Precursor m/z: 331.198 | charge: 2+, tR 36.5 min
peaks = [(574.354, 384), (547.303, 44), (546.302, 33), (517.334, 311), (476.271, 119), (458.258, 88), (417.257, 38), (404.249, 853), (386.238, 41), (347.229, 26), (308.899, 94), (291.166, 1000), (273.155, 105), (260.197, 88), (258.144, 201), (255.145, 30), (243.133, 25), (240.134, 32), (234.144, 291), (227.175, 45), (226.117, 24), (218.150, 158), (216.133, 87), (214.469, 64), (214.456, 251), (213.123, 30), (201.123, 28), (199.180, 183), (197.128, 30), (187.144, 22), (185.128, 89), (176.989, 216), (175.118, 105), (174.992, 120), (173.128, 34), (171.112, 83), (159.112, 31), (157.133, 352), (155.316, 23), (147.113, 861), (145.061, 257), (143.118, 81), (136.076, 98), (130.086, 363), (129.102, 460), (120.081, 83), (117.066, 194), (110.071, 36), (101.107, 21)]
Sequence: SGLIGSK (0.99)
Formula: C28H52N8O10; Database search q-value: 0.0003; Precursor neutral mass: 660.381 Da; Order not fixed by the main ion series: none
Annotated peaks:
  291.166 y3
  147.113 y1
  404.249 y4
  129.102 y1-H2O
  574.354 y6
  130.086 y1-NH3
  517.334 y5
  234.144 y2
  145.061 b2
  258.144 b3
  117.066 a2
  199.180 int. LI-CO
  273.155 y3-H2O
  216.133 y2-H2O
  171.112 int. GL
  143.118 int. GL-CO
  227.175 int. LI
  386.238 y4-H2O
  240.134 b3-H2O
  101.107 immonium K

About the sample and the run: organism=Nautilia sp. PV-1. Recorded for this sample: strain: PV-1; material: cells; genome: NZ_CP026530. Proteins were subjected to digestion with trypsin. The spectra were recorded on Q Exactive HF.